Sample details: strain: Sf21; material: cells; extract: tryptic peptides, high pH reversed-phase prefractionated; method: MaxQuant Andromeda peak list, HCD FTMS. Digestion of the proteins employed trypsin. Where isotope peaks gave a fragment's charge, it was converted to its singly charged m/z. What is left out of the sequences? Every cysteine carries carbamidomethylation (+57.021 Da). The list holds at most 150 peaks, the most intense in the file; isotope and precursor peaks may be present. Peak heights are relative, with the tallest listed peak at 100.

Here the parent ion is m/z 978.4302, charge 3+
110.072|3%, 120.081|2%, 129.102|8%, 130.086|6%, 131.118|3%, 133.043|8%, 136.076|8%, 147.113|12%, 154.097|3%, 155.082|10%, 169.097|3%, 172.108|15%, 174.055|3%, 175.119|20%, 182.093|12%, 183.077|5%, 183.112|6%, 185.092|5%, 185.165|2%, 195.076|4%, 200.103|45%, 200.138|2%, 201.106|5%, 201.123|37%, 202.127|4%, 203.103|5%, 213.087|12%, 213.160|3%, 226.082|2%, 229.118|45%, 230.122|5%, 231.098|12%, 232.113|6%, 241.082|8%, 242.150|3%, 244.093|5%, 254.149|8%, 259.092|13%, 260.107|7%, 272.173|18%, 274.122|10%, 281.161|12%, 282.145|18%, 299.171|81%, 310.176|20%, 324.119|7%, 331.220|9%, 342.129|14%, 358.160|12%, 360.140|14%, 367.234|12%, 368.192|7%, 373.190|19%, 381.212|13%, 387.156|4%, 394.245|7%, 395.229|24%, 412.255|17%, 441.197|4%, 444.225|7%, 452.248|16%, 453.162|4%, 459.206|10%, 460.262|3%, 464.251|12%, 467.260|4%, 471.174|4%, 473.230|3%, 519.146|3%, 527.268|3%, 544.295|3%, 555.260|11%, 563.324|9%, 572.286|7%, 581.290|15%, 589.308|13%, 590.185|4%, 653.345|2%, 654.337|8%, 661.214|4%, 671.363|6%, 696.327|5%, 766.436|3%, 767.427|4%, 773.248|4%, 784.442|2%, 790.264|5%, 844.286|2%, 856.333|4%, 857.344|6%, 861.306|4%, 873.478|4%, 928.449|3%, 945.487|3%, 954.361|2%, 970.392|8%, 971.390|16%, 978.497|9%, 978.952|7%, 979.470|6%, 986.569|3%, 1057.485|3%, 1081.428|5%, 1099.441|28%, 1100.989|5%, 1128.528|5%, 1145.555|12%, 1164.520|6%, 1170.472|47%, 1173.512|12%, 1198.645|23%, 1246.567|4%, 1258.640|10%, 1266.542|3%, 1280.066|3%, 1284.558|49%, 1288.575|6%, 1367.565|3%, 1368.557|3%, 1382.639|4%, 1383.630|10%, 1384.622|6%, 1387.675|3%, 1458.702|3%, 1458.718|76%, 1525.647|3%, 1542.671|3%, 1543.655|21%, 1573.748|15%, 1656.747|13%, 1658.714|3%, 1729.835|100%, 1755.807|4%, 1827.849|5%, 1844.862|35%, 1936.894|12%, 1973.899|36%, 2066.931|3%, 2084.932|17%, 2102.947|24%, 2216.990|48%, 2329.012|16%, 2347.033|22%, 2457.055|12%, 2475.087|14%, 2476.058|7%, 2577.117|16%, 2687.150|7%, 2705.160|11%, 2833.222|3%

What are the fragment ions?
y(1) at 175.119, y(2) at 331.220, y(3) at 460.262, y(4) at 589.308, y(9) at 1145.555, y(10) at 1258.640, y(11) at 1387.675, y(12) at 1458.718, y(13) at 1573.748, y(15) at 1729.835, y(16) at 1844.862, y(17) at 1973.899, y(18) at 2102.947, y(19) at 2216.990, y(20)^2+ at 1173.512, y(21) at 2475.087, y(22)^2+ at 1288.575, y(23) at 2705.160, b(2) at 229.118, b(3) at 358.160, b(4) at 459.206, y(7)-17 at 928.449, y(8)-17 at 1057.485, y(9)-17 at 1128.528, y(16)-17 at 1827.849, y(18)-18 at 2084.932, y(20)-17 at 2329.012, y(20)-18^2+ at 1164.520, y(21)-18 at 2457.055, y(23)-18 at 2687.150, b(4)-18 at 441.197, a(2) at 201.123, internal ET-28 at 203.103, internal ET-18 at 213.087, internal EN-18 at 226.082, internal ET at 231.098, internal EE-18 at 241.082, internal LQ at 242.150, internal EN at 244.093, internal EE at 259.092, internal EET-18 at 342.129, internal EET at 360.140, a(2) isotope at 202.127, b(2) isotope at 230.122

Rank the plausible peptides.
VEETEENEEDGVDAEIAELQDEERR - 0.99

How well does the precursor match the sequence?
Error -0.2 ppm vs. calculated m/z 978.4304.

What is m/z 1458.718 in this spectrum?
It is y(12) at m/z 1458.718: the last 12 residues (AEIAELQDEERR), charge 1+.

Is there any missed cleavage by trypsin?
Total missed: 1 (after R24).

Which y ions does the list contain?
y1, y2, y3, y4, y9, y10, y11, y12, y13, y15, y16, y17, y18, y19, y20, y21, y22 and y23.